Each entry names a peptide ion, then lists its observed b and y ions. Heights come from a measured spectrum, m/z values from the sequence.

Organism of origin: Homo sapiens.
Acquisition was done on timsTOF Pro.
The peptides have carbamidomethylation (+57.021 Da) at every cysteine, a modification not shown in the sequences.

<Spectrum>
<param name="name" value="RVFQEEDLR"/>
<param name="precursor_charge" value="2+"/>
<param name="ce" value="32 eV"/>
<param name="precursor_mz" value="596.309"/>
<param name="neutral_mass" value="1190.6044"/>
<x>1035.51 1017.50 936.44 904.42 789.39 789.37 660.35 532.27 531.30 403.25 403.23 288.20</x>
<rel_int>0.21 0.12 0.18 0.78 0.11 0.26 0.22 0.10 0.21 0.19 0.40 1.00</rel_int>
<label>"y8" "b8" "y7" "b7" "b6" "y6" "b5" "y4" "b4" "b3" "y3" "y2"</label>
</Spectrum>

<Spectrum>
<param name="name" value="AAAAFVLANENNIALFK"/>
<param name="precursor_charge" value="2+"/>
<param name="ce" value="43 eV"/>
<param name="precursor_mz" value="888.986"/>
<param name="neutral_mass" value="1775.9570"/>
<x>1345.75 1246.68 1186.59 1133.59 1072.54 1062.56 958.50 948.51 829.46 819.47 715.41 705.43 644.38 591.39 531.29 478.30 432.22 407.27 294.18 285.16 214.12</x>
<rel_int>0.07 0.17 0.24 0.07 0.21 0.37 0.15 0.23 0.17 0.07 0.41 0.59 0.37 0.49 0.61 0.39 1.00 0.14 0.44 0.98 0.63</rel_int>
<label>"y12" "y11" "b12" "y10" "b11" "y9" "b10" "y8" "b9" "y7" "b8" "y6" "b7" "y5" "b6" "y4" "b5" "y3" "y2" "b4" "b3"</label>
</Spectrum>

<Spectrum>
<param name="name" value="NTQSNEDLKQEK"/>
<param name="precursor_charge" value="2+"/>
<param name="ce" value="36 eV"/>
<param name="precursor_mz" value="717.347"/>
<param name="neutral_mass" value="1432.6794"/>
<x>1218.60 1090.54 1003.51 889.46 760.42 645.39 532.31 404.21 344.16</x>
<rel_int>0.43 0.11 0.22 0.29 0.45 0.52 1.00 0.45 0.48</rel_int>
<label>"y10" "y9" "y8" "y7" "y6" "y5" "y4" "y3" "b3"</label>
</Spectrum>